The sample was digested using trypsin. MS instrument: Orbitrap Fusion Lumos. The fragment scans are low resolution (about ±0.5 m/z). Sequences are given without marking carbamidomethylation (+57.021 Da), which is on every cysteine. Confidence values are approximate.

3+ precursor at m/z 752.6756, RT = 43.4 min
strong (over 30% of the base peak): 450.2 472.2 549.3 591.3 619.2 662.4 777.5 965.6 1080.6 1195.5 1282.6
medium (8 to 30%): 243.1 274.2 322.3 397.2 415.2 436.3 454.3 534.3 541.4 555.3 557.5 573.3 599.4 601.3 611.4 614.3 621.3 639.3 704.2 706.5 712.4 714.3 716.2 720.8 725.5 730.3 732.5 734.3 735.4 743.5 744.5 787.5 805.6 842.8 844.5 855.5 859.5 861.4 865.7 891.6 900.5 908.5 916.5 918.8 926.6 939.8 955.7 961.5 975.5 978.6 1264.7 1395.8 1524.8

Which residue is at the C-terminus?
Arginine, written R.

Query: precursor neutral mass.
2255.005 Da, the result of (m/z minus 1.00728) times 3.

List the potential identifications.
[-17.0265]-QSTDGFIELSDDGMDIVQFR 99%

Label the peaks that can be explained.
ion	m/z
y2	322.3
b4-H2O	397.2
b4	415.2
y3	450.2
b5	472.2
y4	549.3
a6	591.3
b6-H2O	601.3
b6	619.2
y5	662.4
b7-H2O	714.3
b7	732.5
y6	777.5
b8	861.4
y7	908.5
y8	965.6
y9	1080.6
y10	1195.5
y11	1282.6
y12	1395.8
y13	1524.8